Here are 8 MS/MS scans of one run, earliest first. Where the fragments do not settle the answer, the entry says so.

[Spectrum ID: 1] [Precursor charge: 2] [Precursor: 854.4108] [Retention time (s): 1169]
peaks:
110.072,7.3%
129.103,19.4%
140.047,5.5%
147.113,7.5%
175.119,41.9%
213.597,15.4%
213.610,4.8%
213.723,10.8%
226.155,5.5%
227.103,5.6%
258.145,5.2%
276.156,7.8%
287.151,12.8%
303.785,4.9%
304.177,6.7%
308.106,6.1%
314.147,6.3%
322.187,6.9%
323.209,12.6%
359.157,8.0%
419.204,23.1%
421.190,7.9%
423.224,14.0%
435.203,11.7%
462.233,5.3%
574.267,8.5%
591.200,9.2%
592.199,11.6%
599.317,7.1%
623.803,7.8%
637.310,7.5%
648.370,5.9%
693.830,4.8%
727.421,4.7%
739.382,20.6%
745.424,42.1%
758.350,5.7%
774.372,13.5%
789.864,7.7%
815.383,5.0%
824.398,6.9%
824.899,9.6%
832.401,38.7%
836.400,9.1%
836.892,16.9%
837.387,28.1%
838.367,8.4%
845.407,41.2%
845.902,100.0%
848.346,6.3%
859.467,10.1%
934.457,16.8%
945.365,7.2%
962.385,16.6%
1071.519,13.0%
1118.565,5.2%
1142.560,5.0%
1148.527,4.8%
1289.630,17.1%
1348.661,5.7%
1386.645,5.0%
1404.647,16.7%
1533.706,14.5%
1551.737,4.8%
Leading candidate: KDDTEQMNPPKFEK at M+1 [confident, 99%]
Modifications: none; Formula: C73H115N19O26S; Theoretical neutral mass: 1705.7981 Da; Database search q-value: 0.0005; Protein: Myosin heavy chain, striated muscle-like isoform X1 (LOC116299520, A0A6P8IE54); Position in protein: 68-81
Ions assigned: 129.103 y1-H2O; 147.113 y1; 227.103 b2-NH3; 258.145 y2-H2O; 276.156 y2; 323.209 internal-PPK; 359.157 b3; 423.224 y3; 599.317 internal-PPKFE; 648.370 y5; 727.421 y6-H2O; 745.424 y6; 789.864 y13++; 848.346 b7; 859.467 y7; 945.365 b8-NH3; 962.385 b8; 1118.565 y9; 1348.661 y11

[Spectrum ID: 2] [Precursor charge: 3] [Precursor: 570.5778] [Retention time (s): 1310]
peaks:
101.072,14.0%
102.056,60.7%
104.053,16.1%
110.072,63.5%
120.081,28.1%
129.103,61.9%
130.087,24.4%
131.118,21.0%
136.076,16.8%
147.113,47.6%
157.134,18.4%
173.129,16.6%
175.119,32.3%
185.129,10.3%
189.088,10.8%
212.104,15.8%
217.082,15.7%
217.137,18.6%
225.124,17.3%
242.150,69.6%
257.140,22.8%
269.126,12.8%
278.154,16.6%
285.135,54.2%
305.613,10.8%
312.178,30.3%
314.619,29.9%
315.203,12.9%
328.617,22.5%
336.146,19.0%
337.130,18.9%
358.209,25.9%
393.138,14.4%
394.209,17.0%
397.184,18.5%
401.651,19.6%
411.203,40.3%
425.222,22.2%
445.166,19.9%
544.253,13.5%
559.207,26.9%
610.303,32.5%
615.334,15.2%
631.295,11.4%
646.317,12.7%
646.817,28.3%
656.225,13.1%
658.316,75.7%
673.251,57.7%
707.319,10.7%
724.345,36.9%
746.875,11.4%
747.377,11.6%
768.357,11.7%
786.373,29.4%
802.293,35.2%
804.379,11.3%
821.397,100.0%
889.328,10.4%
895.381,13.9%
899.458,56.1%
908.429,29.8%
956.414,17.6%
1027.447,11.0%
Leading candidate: HFC[Carbamidomethyl]NNESPNGQFMK [likely, 75%]
Ions assigned: 101.072 Imm-Q; 102.056 Imm-E; 104.053 Imm-M; 110.072 Imm-H; 120.081 Imm-F; 129.103 y1-H2O; 130.087 y1-NH3; 147.113 y1; 189.088 internal-ES-CO; 212.104 internal-PN; 217.082 internal-ES; 257.140 a2; 269.126 internal-PNG; 278.154 y2; 285.135 b2; 328.617 b5-NH3++; 337.130 b5++; 393.138 b6-NH3++; 397.184 internal-PNGQ; 401.651 b6++; 411.203 y7++; 425.222 y3; 445.166 b3; 544.253 internal-PNGQF; 559.207 b4; 610.303 y5; 656.225 b5-NH3; 673.251 b5; 707.319 y6-NH3; 724.345 y6; 802.293 b6; 804.379 y7-NH3; 821.397 y7; 889.328 b7; 908.429 y8

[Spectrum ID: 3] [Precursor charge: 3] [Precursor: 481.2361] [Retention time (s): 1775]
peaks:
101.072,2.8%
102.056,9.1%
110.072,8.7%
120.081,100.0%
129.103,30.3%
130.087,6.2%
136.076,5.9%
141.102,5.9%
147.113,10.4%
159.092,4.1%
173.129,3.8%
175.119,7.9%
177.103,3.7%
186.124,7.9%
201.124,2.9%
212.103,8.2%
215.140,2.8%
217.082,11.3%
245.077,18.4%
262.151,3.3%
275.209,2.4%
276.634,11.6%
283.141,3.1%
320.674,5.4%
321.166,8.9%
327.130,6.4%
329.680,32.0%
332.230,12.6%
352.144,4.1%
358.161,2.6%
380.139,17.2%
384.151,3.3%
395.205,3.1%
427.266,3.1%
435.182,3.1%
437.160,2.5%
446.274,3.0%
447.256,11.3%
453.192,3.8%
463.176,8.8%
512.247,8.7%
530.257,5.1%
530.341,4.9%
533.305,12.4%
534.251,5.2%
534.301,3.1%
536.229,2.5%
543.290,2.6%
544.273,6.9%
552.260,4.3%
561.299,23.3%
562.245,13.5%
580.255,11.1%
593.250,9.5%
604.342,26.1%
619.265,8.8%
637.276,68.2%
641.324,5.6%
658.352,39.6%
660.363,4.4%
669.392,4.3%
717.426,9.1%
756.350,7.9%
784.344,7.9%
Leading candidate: C[Pyro-carbamidomethyl]VHTVGFPNDGKK [likely, 70%]
Ions assigned: 110.072 Imm-H; 120.081 Imm-F; 129.103 y1-H2O; 130.087 y1-NH3; 147.113 y1; 173.129 internal-TV-CO; 186.124 internal-GK; 201.124 internal-TV; 212.103 internal-PN; 275.209 y2; 320.674 y6-H2O++; 321.166 y6-NH3++; 327.130 internal-PND; 329.680 y6++; 332.230 y3; 352.144 a3; 380.139 b3; 384.151 internal-PNDG; 395.205 internal-HTVG; 447.256 y4; 463.176 b4-H2O; 512.247 internal-PNDGK; 543.290 y5-H2O; 544.273 y5-NH3; 552.260 a5; 561.299 y5; 562.245 b5-H2O; 580.255 b5; 619.265 b6-H2O; 637.276 b6; 641.324 y6-NH3; 658.352 y6; 756.350 a7; 784.344 b7

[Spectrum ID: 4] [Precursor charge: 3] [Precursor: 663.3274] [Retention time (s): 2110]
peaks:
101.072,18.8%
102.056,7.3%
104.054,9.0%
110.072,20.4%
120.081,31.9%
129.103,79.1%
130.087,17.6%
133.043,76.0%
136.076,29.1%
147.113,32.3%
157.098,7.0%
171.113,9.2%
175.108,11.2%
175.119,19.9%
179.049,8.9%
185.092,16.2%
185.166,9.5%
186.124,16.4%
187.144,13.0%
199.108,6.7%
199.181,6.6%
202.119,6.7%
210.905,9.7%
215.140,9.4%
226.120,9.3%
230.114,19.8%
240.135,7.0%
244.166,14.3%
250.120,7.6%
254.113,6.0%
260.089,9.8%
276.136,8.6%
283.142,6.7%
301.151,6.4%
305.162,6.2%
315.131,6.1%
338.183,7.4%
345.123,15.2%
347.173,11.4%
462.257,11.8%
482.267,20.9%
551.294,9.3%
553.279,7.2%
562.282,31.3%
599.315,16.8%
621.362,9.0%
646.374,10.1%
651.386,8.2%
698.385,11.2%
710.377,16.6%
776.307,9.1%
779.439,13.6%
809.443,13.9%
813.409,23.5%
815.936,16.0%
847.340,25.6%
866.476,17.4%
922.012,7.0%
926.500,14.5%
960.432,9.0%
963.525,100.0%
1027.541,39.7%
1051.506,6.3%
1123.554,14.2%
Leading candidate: GKDSASDDAITLDVHSIDK at M+1 [confident, 99%]
Modifications: none; Formula: C82H135N23O34; Theoretical neutral mass: 1985.9542 Da; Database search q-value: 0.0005; Protein: Alanine--tRNA ligase (LOC116300691, A0A6P8IFK1); Position in protein: 484-502
Ions assigned: 110.072 Imm-H; 129.103 y1-H2O; 130.087 y1-NH3; 147.113 y1; 186.124 b2; 230.114 b5++; 283.142 b3-H2O; 301.151 b3; 338.183 internal-HSI; 462.257 y4; 599.315 y5; 698.385 y6; 776.307 b8; 813.409 y7; 847.340 b9; 926.500 y8; 960.432 b10; 1027.541 y9

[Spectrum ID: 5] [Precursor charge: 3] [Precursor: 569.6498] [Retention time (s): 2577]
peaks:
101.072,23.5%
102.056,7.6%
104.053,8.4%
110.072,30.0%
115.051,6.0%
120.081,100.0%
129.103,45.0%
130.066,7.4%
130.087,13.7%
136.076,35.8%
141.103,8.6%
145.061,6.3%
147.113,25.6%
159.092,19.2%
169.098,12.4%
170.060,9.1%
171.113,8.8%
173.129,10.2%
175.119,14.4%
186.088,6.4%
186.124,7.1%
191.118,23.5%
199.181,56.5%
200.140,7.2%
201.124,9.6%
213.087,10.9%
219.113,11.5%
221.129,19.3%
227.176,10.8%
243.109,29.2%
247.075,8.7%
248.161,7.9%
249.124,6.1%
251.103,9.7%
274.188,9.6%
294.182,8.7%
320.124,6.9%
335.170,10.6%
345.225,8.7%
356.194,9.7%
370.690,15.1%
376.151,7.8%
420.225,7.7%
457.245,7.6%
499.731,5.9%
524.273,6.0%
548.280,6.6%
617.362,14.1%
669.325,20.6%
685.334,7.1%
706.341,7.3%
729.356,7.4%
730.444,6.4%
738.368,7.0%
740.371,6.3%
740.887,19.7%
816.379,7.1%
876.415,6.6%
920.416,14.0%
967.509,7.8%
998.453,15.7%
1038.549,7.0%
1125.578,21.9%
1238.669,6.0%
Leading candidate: LLGGQISASK[Methyl]VDEFTK [likely, 75%]; alternatively LLGGQISASKVD[Methyl]EFTK [unlikely, 15%]
Same sequence; the site is what is uncertain.
Protein: protein disulfide-isomerase (LOC116305384, A0A6P8IV09); Position in protein: 331-346
Ions assigned (best match): 101.072 Imm-Q; 102.056 Imm-E; 120.081 Imm-F; 129.103 y1-H2O; 130.087 y1-NH3; 147.113 y1; 199.181 a2; 227.176 b2; 243.109 internal-GGQ; 248.161 y2; 356.194 internal-LGGQ; 524.273 y4; 738.368 y6; 740.887 y14++; 967.509 y8; 1038.549 y9; 1125.578 y10; 1238.669 y11

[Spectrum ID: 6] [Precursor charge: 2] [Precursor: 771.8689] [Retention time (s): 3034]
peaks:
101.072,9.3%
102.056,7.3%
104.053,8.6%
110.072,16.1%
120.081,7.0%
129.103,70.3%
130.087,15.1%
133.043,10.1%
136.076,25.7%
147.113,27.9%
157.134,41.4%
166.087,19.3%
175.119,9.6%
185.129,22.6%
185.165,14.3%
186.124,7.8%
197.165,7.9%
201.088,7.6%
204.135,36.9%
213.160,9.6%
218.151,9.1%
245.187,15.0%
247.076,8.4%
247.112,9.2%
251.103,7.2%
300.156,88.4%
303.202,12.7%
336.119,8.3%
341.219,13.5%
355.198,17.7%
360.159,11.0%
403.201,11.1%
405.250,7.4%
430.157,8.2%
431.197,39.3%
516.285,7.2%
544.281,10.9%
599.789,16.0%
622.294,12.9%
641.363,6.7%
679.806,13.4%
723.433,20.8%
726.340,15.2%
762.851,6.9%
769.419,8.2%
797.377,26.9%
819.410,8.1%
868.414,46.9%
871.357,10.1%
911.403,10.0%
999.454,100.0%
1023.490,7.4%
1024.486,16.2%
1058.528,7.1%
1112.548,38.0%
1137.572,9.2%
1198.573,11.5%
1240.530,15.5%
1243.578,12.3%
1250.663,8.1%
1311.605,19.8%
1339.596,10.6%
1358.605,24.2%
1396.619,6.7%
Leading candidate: ALDMIMAASGEQVGK + a sodium ion in place of a proton (+21.982 Da) (site open) [probable, 90%]
Ions assigned: 101.072 Imm-Q; 104.053 Imm-M; 129.103 y1-H2O; 130.087 y1-NH3; 147.113 y1; 157.134 a2; 185.129 b2; 186.124 y2-H2O; 204.135 y2; 247.076 internal-DM; 300.156 b3; 303.202 y3; 360.159 internal-LDM; 403.201 a4; 431.197 b4; 516.285 a5; 544.281 b5; 622.294 y12++; 679.806 y13++; 726.340 y7; 797.377 y8; 868.414 y9; 999.454 y10; 1112.548 y11; 1240.530 b12; 1243.578 y12; 1311.605 a13; 1339.596 b13; 1358.605 y13; 1396.619 b14

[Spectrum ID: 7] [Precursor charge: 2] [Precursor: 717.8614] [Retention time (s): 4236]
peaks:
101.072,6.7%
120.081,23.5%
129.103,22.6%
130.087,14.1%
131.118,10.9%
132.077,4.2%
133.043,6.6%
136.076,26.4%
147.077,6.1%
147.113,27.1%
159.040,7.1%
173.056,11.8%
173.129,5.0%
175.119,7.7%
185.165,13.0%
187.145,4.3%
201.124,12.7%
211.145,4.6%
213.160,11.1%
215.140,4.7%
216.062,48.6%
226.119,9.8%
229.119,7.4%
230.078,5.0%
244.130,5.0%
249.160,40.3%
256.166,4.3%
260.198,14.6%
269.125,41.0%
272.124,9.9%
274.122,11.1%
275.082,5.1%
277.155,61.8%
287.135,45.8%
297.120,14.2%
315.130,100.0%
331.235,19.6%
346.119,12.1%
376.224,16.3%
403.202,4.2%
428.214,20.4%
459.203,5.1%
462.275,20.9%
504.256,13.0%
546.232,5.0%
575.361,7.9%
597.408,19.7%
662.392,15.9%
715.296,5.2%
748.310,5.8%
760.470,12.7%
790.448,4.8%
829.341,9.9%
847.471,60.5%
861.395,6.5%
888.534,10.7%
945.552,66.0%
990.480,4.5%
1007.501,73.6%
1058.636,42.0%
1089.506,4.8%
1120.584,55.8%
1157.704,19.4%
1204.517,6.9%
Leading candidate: [Carbamyl]-DGVLC[Carbamidomethyl]GQSLMALK [probable, 85%]
Modifications: carbamylation on the N-terminus and carbamidomethylation on C5; Formula: C59H103N17O20S2; Theoretical neutral mass: 1433.7007 Da; Precursor mass error: +5.3 ppm; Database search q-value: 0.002
Ions assigned: 101.072 Imm-Q; 129.103 y1-H2O; 130.087 y1-NH3; 133.043 Imm-C(cam); 147.113 y1; 159.040 b1; 173.129 internal-SL-CO; 185.165 internal-VL-CO; 201.124 internal-SL; 213.160 internal-VL; 216.062 b2; 260.198 y2; 274.122 internal-LC[Carbamidomethyl]; 287.135 a3; 297.120 b3-H2O; 315.130 b3; 331.235 y3; 346.119 internal-C[Carbamidomethyl]GQ; 403.202 internal-SLMA; 428.214 b4; 459.203 internal-LC[Carbamidomethyl]GQ; 462.275 y4; 504.256 y9++; 575.361 y5; 662.392 y6; 790.448 y7; 847.471 y8; 990.480 y9-NH3; 1007.501 y9; 1120.584 y10

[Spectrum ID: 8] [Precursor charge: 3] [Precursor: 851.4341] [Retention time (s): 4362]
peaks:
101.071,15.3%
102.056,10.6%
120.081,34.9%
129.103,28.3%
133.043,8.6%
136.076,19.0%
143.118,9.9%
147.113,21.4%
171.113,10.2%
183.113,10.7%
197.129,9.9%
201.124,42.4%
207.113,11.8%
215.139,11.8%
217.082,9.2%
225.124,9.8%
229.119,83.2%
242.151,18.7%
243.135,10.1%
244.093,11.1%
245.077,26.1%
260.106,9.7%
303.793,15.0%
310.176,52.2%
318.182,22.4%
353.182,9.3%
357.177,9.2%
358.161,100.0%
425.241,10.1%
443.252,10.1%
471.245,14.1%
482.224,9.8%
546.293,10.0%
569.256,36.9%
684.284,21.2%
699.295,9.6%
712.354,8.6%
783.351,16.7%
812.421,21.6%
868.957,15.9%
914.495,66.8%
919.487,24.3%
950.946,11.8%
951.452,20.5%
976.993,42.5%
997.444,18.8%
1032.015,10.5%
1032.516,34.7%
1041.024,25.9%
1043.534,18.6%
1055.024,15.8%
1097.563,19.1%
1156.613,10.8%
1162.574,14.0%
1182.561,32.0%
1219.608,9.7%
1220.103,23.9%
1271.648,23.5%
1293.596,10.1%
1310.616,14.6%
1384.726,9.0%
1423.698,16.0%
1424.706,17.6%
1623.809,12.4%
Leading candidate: IDELQDTLSLLQGKDVVDSGDYK at M+1 [confident, 99%]
Modifications: none; Formula: C110H179N27O42; Theoretical neutral mass: 2550.2701 Da; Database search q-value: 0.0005; Protein: Major antigen-like (LOC116302482, A0A6P8ILJ0); Position in protein: 2116-2138
Ions assigned: 101.071 Imm-Q; 102.056 Imm-E; 129.103 y1-H2O; 136.076 Imm-Y; 147.113 y1; 197.129 internal-TL-H2O; 201.124 a2; 215.139 internal-TL; 217.082 internal-DT; 225.124 internal-EL-H2O; 229.119 b2; 242.151 internal-LQ; 243.135 internal-EL; 244.093 internal-QD; 245.077 internal-DE; 310.176 y2; 357.177 internal-LQD; 358.161 b3; 443.252 a4; 471.245 b4; 482.224 y4; 569.256 y5; 684.284 y6; 712.354 y13++; 783.351 y7; 812.421 y15++; 868.957 y16++; 919.487 y17++; 976.993 y18++; 997.444 y9; 1032.015 y19-H2O++; 1032.516 y19-NH3++; 1041.024 y19++; 1097.563 y20++; 1182.561 y11; 1219.608 y22++; 1220.103 y22++ isotope; 1293.596 y12-NH3; 1310.616 y12; 1423.698 y13; 1424.706 y13 isotope; 1623.809 y15

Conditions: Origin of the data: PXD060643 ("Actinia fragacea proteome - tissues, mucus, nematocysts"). Sampled organism(s): Actinia fragacea. Proteome survey of the sea anemone Actinia fragacea, comparing the venomous nematocyst extract with four tissues (acrorhagi, tentacles, mesenteric filaments, column) and mucus secretion. Nematocysts were isolated from pooled tentacles of specimen batches, and tissues and mucus were dissected from three specimens, to catalogue toxins, antimicrobial peptides and other bioactive proteins. The sample: extract: SDT buffer protein extract, trypsin digest. The enzyme used for digestion was trypsin. Spectra were acquired by HCD fragmentation; the instrument was Q Exactive HF.